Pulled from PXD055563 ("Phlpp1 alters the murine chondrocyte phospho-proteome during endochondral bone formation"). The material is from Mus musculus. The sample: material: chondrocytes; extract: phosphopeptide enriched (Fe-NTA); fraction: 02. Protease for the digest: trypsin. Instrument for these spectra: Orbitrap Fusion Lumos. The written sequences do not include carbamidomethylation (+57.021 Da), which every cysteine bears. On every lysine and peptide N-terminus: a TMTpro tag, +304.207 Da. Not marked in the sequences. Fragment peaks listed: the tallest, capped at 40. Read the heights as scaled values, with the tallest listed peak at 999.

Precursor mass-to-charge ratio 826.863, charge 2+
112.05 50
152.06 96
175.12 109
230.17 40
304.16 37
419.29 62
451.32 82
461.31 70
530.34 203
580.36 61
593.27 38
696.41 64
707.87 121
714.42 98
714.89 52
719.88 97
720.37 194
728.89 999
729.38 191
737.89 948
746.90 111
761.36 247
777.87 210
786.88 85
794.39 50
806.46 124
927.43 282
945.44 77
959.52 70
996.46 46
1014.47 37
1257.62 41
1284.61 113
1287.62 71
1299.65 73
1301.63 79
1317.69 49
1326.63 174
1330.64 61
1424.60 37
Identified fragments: y1 (175.12), y2 (304.16), y5 (593.27), y7 (761.36), b1 (461.31), y9-H3PO4 (927.43), b2-H3PO4 (530.34), b4-H3PO4 (794.39), parent-H3PO4++ (777.87)
Possible identities:
1. RS(+79.97)PS(+79.97)PAAMSER (0.98)
Molecular formula: C55[13C]7H108N18[15N]2O26P2S
Theoretical neutral mass: 1651.7115 Da
Taxon: Mus musculus
Residues whose order the peaks leave open: S2-S4, P5-A6, A7-S9